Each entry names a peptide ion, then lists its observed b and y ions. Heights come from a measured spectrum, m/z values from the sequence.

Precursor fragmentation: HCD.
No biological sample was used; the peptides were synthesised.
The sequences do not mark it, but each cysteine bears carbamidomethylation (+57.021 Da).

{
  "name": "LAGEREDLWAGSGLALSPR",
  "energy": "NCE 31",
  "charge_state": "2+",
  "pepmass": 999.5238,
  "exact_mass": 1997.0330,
  "peak_mz": [175.119,185.128,242.150,272.172,359.204,472.288,527.294,543.325,643.312,656.336,671.823,713.430,728.365,763.884,771.363,800.462,814.431,857.484,878.952,884.447,907.463,928.521,942.982,1070.526,1114.600,1141.564,1198.585,1227.684,1342.711,1471.754,1526.760,1639.844,1726.876,1823.929],
  "height": [17,5,4,27,16,7,12,8,4,8,6,7,4,4,100,9,45,28,5,10,6,31,8,11,39,8,4,74,22,14,8,12,10,4],
  "label": ["y1","b2","b3","y2","y3","y4","b5","y5","b12++","b6","b13++","y7","b14++","b15++","b7","y8","y15++","y9","y16++","b8","y17++","y10","y18++","b9","y11","b10","b11","y12","y13","y14","b15","b16","b17","b18"]
}

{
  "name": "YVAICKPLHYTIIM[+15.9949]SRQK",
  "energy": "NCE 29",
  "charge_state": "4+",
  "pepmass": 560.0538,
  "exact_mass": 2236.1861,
  "peak_mz": [147.113,263.139,334.176,518.305,541.794,544.308,578.313,597.652,623.326,635.346,646.843,659.025,665.340,673.850,692.048,730.392,751.911,778.424,815.958,895.974,992.556],
  "height": [15,25,7,6,4,6,6,22,8,13,8,100,10,3,10,4,32,9,9,19,6],
  "label": ["y1","b2","b3","y4","b9++","y13+++","y9++","y14+++","b10++","y15+++","y10++","y16+++","y5","b11++","y17+++","b12++","y12++","y6","y13++","y14++","y8"]
}

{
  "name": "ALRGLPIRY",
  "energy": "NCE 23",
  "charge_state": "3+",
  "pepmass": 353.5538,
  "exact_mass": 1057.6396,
  "peak_mz": [182.081,185.128,199.629,256.171,274.663,304.698,338.182,341.230,398.251,437.767,439.290,451.266,494.309,511.335,548.319],
  "height": [1,1,1,4,81,7,7,2,8,9,1,24,14,44,100],
  "label": ["y1","b2","b4++","b5++","y4++","b6++","y2","b3","b4","y7++","b8++","y3","y8++","b5","y4"]
}

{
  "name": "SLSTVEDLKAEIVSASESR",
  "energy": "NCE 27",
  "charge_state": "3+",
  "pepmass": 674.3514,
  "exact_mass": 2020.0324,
  "peak_mz": [175.119,201.123,262.151,288.155,368.185,389.203,391.194,478.226,488.271,549.263,587.304,588.815,617.314,636.295,643.846,645.357,702.870,735.363,767.391,816.926,845.425,848.447,867.449,910.965,977.490,1048.527,1173.600,1176.622,1286.684],
  "height": [1,21,3,4,1,1,1,11,3,12,4,4,1,41,2,10,6,22,32,20,3,7,18,100,5,11,12,3,8],
  "label": ["y1","b2","y2","b3","y7++","b4","y3","y4","b5","y5","b11++","y11++","b6","y6","b12++","y12++","y13++","y7","y14++","y15++","b8","y8","y16++","y17++","y9","y10","b11","y11","b12"]
}

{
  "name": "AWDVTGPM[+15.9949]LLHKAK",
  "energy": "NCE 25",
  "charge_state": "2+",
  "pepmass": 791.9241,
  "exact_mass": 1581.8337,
  "peak_mz": [147.113,218.150,258.124,346.245,373.151,472.219,483.304,556.318,573.267,596.388,605.852,663.366,709.472,718.871,727.341,756.406,953.560,1010.582,1100.544,1111.629,1210.698,1237.603,1325.725,1365.698],
  "height": [18,22,32,31,100,25,16,22,29,13,41,41,8,20,11,9,28,75,11,80,12,12,23,8],
  "label": ["y1","y2","b2","y3","b3","b4","y4","y10++","b5","y5","y11++","y12++","y6","b13++","b7","y13++","y8","y9","b10","y10","y11","b11","y12","b12"]
}